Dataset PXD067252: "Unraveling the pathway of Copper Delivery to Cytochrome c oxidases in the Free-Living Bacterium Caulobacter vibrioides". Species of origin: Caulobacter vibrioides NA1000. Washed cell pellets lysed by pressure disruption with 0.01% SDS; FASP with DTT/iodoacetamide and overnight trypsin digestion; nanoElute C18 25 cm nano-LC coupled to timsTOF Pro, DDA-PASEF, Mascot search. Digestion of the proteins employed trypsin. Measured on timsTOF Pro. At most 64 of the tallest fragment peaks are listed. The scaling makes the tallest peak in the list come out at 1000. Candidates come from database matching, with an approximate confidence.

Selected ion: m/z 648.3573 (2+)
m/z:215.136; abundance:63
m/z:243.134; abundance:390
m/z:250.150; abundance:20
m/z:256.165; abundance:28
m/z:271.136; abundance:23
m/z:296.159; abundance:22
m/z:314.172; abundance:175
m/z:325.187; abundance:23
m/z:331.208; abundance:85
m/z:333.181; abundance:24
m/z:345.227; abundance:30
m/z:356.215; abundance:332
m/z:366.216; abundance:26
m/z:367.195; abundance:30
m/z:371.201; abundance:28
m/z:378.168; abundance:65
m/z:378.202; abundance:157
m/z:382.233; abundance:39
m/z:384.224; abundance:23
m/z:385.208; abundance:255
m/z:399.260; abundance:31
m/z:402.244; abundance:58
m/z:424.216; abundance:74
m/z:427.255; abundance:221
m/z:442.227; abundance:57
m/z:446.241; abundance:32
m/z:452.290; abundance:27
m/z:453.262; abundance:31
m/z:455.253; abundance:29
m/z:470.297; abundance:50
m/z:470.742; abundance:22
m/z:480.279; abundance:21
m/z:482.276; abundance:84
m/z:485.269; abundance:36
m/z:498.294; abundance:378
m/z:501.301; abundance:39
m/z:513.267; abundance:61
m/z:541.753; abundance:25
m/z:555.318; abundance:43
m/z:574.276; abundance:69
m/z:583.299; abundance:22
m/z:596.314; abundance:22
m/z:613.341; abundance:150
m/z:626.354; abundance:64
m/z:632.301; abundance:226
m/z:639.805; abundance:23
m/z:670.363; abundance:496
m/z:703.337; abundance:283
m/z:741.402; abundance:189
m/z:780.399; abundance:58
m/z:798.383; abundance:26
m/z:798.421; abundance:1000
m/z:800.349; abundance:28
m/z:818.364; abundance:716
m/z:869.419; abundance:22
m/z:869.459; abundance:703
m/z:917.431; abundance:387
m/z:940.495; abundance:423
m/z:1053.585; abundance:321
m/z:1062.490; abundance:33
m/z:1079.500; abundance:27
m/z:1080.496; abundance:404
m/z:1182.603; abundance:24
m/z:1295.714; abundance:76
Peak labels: 345.227 -> y3, 402.244 -> y4, 613.341 -> y6, 670.363 -> y7, 741.402 -> y8, 371.201 -> y8^2, 798.421 -> y9, 869.459 -> y10, 940.495 -> y11, 470.742 -> y11^2, 1053.585 -> y12, 1182.603 -> y13, 243.134 -> b2, 356.215 -> b3, 427.255 -> b4, 498.294 -> b5, 555.318 -> b6, 626.354 -> b7, 482.276 -> y5-NH3, 596.314 -> y6-NH3, 583.299 -> y13-NH3^2, 480.279 -> b5-H2O, 780.399 -> b9-NH3, 215.136 -> a2, 399.260 -> a4, 470.297 -> a5, 1295.714 -> precursor, 256.165 -> int LAA, 296.159 -> int ELA-H2O, 314.172 -> int ELA, 325.187 -> int PGAV, 385.208 -> int ELAA
Candidate peptides:
1) IELAAGAGNPGAVR | confident
Modified residues: none
Calculated mass: 1294.6993 Da
Intensity explained: 65%
Cleavages seen: 10 of 13
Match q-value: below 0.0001
Protein's organism: Caulobacter vibrioides
Observed mass: 1294.700 Da
Order not fixed by the main ion series: N9-P10, A12-R14
Looks chimeric with: TLYVDAGEDGVR, charge 2, m/z 647.82; its peaks: 331.208 -> y3, 378.202 -> b3, 632.301 -> y6, 703.337 -> y7, 818.364 -> y8, 917.431 -> y9, 1080.496 -> y10